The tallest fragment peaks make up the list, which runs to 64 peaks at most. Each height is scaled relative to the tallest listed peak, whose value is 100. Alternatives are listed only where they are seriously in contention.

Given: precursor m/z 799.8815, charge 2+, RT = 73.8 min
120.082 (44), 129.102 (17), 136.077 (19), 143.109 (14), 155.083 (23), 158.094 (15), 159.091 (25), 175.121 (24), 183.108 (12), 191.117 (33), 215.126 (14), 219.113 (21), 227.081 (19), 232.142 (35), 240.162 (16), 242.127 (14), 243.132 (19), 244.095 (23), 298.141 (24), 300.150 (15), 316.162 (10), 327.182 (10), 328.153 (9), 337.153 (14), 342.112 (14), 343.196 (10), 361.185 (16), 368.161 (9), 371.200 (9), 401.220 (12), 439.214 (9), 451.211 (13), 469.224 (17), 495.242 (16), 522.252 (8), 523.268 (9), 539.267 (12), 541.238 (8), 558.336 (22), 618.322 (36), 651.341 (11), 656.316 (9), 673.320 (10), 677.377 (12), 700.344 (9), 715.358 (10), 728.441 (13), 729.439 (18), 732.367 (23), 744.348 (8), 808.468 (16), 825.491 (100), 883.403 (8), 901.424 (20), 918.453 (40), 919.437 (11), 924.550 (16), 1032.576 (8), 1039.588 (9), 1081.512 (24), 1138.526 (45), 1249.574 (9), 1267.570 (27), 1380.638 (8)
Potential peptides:
1. FALEGYWNGSIEGR: 99%
Modified residues: none
Theoretical neutral mass: 1597.7525 Da
Mass error: -2.5 ppm
Intensity explained: 41%
Backbone bonds with an ion: 10 of 13
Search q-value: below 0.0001
Protein match: 5-methyltetrahydropteroyltriglutamate--homocysteine methyltransferase (metE, Q8NRB3)
Location: 23-36
Species: Corynebacterium glutamicum
Measured neutral mass: 1597.748 Da
Order not fixed by the main ion series: F1-A2, G9-I11
Peaks accounted for: 1138.526 y_10; 120.082 imm. F; 918.453 y_8; 618.322 y_6; 232.142 y_2; 191.117 a_2; 1267.570 y_11; 159.091 imm. W; 1081.512 y_9; 175.121 y_1; 732.367 y_7; 219.113 b_2; 901.424 y_8-NH3; 136.077 imm. Y; 361.185 y_3; 158.094 y_1-NH3; 451.211 y_8-NH3++; 1249.574 y_11-H2O; 1380.638 y_12

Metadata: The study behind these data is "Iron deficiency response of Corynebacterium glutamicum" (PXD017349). Species: Corynebacterium glutamicum ATCC 13032. Conditions of this sample: strain: ATCC 13032; genotype: wild type; material: cells; medium: glucose minimal medium; time: late exponential phase; treatment: regular iron; dose: 36 µM iron. Proteins were cut into peptides with trypsin. Recorded on TripleTOF 6600.